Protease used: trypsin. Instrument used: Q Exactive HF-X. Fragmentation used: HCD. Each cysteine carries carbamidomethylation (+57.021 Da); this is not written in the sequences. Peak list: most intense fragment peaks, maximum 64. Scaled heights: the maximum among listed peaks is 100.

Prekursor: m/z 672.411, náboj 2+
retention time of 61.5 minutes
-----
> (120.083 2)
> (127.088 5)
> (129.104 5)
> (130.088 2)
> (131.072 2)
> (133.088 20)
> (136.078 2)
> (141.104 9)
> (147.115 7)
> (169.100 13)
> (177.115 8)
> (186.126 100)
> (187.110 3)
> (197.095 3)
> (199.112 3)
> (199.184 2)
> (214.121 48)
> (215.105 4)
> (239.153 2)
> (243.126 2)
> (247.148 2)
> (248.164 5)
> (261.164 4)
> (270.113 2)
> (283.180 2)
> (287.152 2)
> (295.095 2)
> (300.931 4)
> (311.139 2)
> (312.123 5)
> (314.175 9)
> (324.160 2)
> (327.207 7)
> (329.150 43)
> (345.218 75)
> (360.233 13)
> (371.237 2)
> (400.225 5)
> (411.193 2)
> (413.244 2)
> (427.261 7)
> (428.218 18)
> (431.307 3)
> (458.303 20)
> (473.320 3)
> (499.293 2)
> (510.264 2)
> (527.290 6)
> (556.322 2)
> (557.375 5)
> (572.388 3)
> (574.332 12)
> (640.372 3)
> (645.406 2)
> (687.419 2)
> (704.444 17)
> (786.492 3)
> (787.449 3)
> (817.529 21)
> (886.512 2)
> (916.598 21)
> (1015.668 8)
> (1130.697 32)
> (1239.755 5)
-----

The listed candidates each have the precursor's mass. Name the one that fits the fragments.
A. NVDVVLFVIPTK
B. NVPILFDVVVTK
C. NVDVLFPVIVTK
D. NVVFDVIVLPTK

NVDVVLFVIPTK, labeled A. Matched ions (b and y): 17 for A, 4 for B, 8 for C and 9 for D.

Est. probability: 99%
Fragment annotation:
| m/z | ion |
|---|---|
| 147.115 | y1 |
| 248.164 | y2 |
| 345.218 | y3 |
| 458.303 | y4 |
| 557.375 | y5 |
| 704.444 | y6 |
| 817.529 | y7 |
| 916.598 | y8 |
| 1015.668 | y9 |
| 1130.697 | y10 |
| 214.121 | b2 |
| 329.150 | b3 |
| 428.218 | b4 |
| 527.290 | b5 |
| 640.372 | b6 |
| 787.449 | b7 |
| 886.512 | b8 |
| 129.104 | y1-H2O |
| 130.088 | y1-NH3 |
| 327.207 | y3-H2O |
| 687.419 | y6-NH3 |
| 197.095 | b2-NH3 |
| 311.139 | b3-H2O |
| 312.123 | b3-NH3 |
| 411.193 | b4-NH3 |
| 510.264 | b5-NH3 |
| 186.126 | a2 |
| 400.225 | a4 |
| 499.293 | a5 |
| 187.110 | internal VD-CO |
| 199.112 | internal PT |
| 215.105 | internal VD |
| 247.148 | internal FV |
| 261.164 | internal LF |
| 314.175 | internal VDV |
| 360.233 | internal VLF |
| 413.244 | internal VDVV |
| 427.261 | internal DVVL |
| 473.320 | internal LFVI |
| 120.083 | imm. F |